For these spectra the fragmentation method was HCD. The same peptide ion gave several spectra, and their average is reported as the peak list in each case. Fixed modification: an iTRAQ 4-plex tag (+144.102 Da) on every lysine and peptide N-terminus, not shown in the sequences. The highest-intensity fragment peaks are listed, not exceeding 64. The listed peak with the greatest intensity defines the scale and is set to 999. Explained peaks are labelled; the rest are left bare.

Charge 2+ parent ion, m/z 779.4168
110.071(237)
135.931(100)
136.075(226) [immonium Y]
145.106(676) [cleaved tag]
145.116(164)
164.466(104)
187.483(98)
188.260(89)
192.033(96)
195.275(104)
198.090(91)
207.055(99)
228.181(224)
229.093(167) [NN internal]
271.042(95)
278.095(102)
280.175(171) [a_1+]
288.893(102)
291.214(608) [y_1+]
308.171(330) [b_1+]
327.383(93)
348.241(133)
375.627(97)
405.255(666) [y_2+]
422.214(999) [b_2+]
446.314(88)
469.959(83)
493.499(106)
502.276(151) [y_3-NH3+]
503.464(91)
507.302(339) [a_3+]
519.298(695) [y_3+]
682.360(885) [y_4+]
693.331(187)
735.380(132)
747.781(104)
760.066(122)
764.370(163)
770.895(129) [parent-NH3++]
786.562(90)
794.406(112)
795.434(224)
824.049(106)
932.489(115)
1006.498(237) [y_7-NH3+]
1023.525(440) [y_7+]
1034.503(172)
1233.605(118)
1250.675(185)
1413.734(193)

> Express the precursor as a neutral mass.
Evaluating 2 × (m/z − 1.00728) gives 1556.819 Da.

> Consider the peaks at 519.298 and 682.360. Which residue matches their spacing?
gap=163.062; residue=tyrosine (Y); residue mass=163.063

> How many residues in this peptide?
10 amino acid residues.

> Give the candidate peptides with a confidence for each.
YNINNIYNNK (99%)

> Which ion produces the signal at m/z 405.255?
m/z 405.255 represents y_2+, namely the last 2 residues (NK), charge 1+.